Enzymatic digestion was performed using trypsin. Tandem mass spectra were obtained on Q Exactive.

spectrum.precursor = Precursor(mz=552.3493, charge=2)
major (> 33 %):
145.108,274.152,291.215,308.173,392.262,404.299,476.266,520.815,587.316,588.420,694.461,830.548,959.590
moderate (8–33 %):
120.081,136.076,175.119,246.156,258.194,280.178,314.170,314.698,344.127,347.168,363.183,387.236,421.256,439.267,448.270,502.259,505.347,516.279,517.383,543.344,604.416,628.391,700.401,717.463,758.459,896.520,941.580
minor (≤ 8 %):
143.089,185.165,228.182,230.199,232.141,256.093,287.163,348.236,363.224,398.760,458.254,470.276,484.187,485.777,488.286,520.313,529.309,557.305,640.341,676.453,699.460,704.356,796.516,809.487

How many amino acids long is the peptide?
Its length is 7 residues.

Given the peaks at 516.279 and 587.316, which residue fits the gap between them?
For a gap of 71.037, the match is alanine (A), with residue mass 71.037.

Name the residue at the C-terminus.
Lysine (K)

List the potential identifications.
1. [+144.1021]-ELEALLK[+144.1021], 0.98

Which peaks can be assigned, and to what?
291.215: y1, 145.108: intact tag, 404.299: y2, 587.316: b4, 274.152: b1, 588.420: y4, 830.548: y6, 516.279: b3, 517.383: y3, 717.463: y5, 246.156: a1, 700.401: b5, 387.236: b2, 314.170: internal LEA, 543.344: prec-H2O^2, 488.286: a3